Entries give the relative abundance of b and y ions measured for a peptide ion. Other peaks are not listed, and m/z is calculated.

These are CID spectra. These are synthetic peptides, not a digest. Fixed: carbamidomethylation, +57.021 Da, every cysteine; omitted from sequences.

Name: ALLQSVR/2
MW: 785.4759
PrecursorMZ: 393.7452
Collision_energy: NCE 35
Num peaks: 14
175.119 5 y1
185.128 39 b2
245.143 1 y4++
274.187 5 y2
298.213 23 b3
301.685 73 y5++
358.227 7 y6++
361.219 26 y3
426.271 9 b4
489.278 50 y4
513.303 3 b5
602.362 100 y5
612.372 3 b6
715.446 1 y6

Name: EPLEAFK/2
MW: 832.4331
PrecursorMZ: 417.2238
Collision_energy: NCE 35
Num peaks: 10
147.113 27 y1
227.103 1 b2
294.181 70 y2
304.176 17 y5++
340.187 1 b3
365.218 100 y3
469.229 1 b4
494.261 48 y4
607.345 15 y5
687.335 1 b6

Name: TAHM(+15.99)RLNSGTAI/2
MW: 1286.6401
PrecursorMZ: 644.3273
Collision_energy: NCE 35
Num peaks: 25
203.139 1 y2
304.187 1 y3
310.151 5 b3
361.208 1 y4
416.238 1 y8++
420.711 3 b7++
448.240 5 y5
457.186 7 b4
464.227 6 b8++
492.738 19 b9++
543.261 46 b10++
558.285 100 y10++
562.283 7 y6
578.780 85 b11++
613.287 31 b5
675.367 2 y7
726.372 11 b6
831.468 7 y8
840.414 18 b7
927.447 4 b8
978.504 12 y9
984.468 5 b9
1085.516 2 b10
1115.563 1 y10
1156.553 1 b11

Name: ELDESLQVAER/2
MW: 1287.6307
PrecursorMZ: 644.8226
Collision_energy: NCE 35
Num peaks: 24
243.134 5 b2
301.666 1 y5++
304.162 35 y2
358.161 5 b3
358.208 5 y6++
375.199 95 y3
401.725 2 y7++
466.246 3 y8++
474.267 75 y4
487.203 7 b4
523.759 9 y9++
574.235 7 b5
580.301 4 y10++
602.326 100 y5
687.320 13 b6
715.410 44 y6
802.442 65 y7
815.378 15 b7
914.447 21 b8
931.484 16 y8
985.484 16 b9
1046.511 35 y9
1114.526 8 b10
1159.595 1 y10

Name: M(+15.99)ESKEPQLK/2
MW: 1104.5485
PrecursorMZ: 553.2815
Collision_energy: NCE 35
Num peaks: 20
243.158 5 y4++
260.197 11 y2
277.085 32 b2
307.679 9 y5++
311.131 1 b5++
364.117 14 b3
388.255 3 y3
415.243 19 y7++
423.687 11 b7++
480.229 16 b8++
485.308 75 y4
492.212 10 b4
614.351 100 y5
621.255 39 b5
718.308 3 b6
742.446 37 y6
829.478 50 y7
846.366 19 b7
958.520 10 y8
959.450 21 b8

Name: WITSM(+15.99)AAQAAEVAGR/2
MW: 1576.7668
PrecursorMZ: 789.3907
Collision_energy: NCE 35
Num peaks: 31
232.140 12 y2
300.171 18 b2
303.178 52 y3
401.214 21 y8++
401.218 21 b3
402.246 43 y4
472.251 7 y10++
488.250 5 b4
531.289 42 y5
589.285 15 y12++
602.326 64 y6
635.286 21 b5
639.809 100 y13++
673.363 79 y7
696.351 18 y14++
706.323 24 b6
777.360 20 b7
801.421 39 y8
872.458 45 y9
905.419 27 b8
943.496 61 y10
976.456 31 b9
1047.493 28 b10
1090.531 22 y11
1176.535 25 b11
1177.563 44 y12
1275.604 27 b12
1278.611 73 y13
1346.641 28 b13
1391.695 3 y14
1403.662 8 b14

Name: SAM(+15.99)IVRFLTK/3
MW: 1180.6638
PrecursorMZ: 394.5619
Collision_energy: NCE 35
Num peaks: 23
147.113 1 y1
159.076 10 b2
181.126 1 y3++
248.160 1 y2
306.112 4 b3
332.711 5 y5++
337.686 5 b6++
361.245 2 y3
382.245 16 y6++
411.221 1 b7++
419.196 2 b4
438.787 21 y7++
467.763 1 b8++
508.313 4 y4
512.305 100 y8++
518.264 3 b5
518.286 3 b9++
547.823 22 y9++
664.414 1 y5
674.365 1 b6
763.482 1 y6
821.434 1 b7
934.518 1 b8

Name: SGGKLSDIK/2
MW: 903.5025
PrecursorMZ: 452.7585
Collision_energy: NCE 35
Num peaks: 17
147.113 7 y1
222.134 1 b5++
260.197 3 y2
323.164 1 b7++
330.177 15 b4
352.221 100 y6++
375.224 1 y3
380.732 1 y7++
409.243 7 y8++
462.256 1 y4
530.293 1 b6
575.340 51 y5
645.320 1 b7
703.435 6 y6
758.404 10 b8
760.456 1 y7
817.478 1 y8

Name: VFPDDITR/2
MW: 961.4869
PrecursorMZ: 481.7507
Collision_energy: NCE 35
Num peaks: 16
175.119 1 y1
247.144 30 b2
276.167 1 y2
310.156 1 y5++
344.197 1 b3
358.682 85 y6++
389.251 1 y3
432.217 3 y7++
459.224 1 b4
504.278 1 y4
574.251 2 b5
619.305 1 y5
687.335 1 b6
716.357 100 y6
788.383 1 b7
863.426 1 y7

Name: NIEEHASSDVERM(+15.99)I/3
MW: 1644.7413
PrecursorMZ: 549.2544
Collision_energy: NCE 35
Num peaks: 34
228.134 7 b2
279.137 1 y2
312.143 1 b5++
332.178 2 y5++
347.661 1 b6++
357.177 1 b3
389.692 3 y6++
391.177 1 b7++
433.208 2 y7++
435.238 6 y3
476.724 1 y8++
486.219 1 b4
492.207 14 b9++
512.242 4 y9++
541.741 2 b10++
564.281 17 y4
580.772 3 y10++
606.262 3 b11++
623.278 1 b5
645.293 7 y11++
663.349 5 y5
684.313 2 b12++
694.315 1 b6
709.814 100 y12++
757.831 12 b13++
766.357 3 y13++
778.376 2 y6
781.348 2 b7
865.408 2 y7
868.380 3 b8
952.440 1 y8
983.406 3 b9
1023.478 1 y9
1082.475 1 b10

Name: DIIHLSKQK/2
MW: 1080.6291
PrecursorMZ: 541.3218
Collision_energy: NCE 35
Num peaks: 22
229.118 28 b2
240.134 10 b4++
245.653 1 y4++
275.171 10 y2
296.676 1 b5++
302.195 1 y5++
342.202 6 b3
370.724 60 y6++
403.266 9 y3
404.240 2 b7++
468.269 5 b8++
479.261 47 b4
483.808 60 y8++
490.298 59 y4
592.345 46 b5
603.382 74 y5
679.377 18 b6
740.441 100 y6
807.472 29 b7
853.525 27 y7
935.531 23 b8
966.609 1 y8

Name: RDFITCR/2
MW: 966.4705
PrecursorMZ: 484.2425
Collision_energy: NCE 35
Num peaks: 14
175.119 24 y1
272.135 49 b2
275.144 2 y4++
317.171 2 b5++
335.150 5 y2
348.679 1 y5++
419.204 24 b3
436.197 16 y3
532.288 41 b4
549.281 18 y4
633.336 33 b5
696.350 100 y5
793.366 34 b6
811.377 49 y6